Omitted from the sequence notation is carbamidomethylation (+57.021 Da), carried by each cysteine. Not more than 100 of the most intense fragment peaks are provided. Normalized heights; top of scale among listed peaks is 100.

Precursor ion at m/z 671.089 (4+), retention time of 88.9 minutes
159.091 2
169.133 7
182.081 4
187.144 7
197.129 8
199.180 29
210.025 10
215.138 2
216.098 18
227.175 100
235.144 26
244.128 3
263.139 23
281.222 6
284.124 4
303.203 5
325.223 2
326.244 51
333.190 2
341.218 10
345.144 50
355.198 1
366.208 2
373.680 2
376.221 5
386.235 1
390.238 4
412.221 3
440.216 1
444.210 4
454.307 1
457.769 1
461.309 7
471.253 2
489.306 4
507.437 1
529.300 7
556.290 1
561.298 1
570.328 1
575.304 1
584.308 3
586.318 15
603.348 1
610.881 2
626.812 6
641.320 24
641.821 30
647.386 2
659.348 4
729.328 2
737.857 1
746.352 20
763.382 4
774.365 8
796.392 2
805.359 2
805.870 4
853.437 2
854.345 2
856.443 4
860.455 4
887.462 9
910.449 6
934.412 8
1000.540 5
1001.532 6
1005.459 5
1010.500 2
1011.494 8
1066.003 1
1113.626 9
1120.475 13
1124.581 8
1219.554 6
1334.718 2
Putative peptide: VPVKEGTFTLFDKVDAGMCGPEGVK
Certainty: 90%
Modified residues: only the fixed ones
Molecular formula: C119H189N29O37S2
Theoretical neutral mass: 2680.3241 Da
Intensity explained: 16%
Bond coverage: 11 of 24
Protein match: Hemopexin (hpxa, A0A1S3PQV6)
Protein's organism: Salmo salar
Residues whose order the peaks leave open: V1-P2, V3-L10, F11-D12, G17-M18, P21-E22, G23-K25
Annotation: 746.352 y7, 586.318 y6, 1120.475 y11, 197.129 b2, 934.412 y9, 529.300 y5, 169.133 a2, 1219.554 y12, 303.203 y3, 1005.459 y10, 659.348 b12-NH3 2+, 805.359 y15 2+, 373.680 y7 2+, 471.253 b9-H2O 2+, 729.328 y7-NH3, 1334.718 b12

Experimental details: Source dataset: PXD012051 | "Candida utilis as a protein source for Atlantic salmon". Biological source: Salmo salar. Conditions of this sample: material: blood plasma. For digestion, trypsin was used. The peptides were measured on Q Exactive.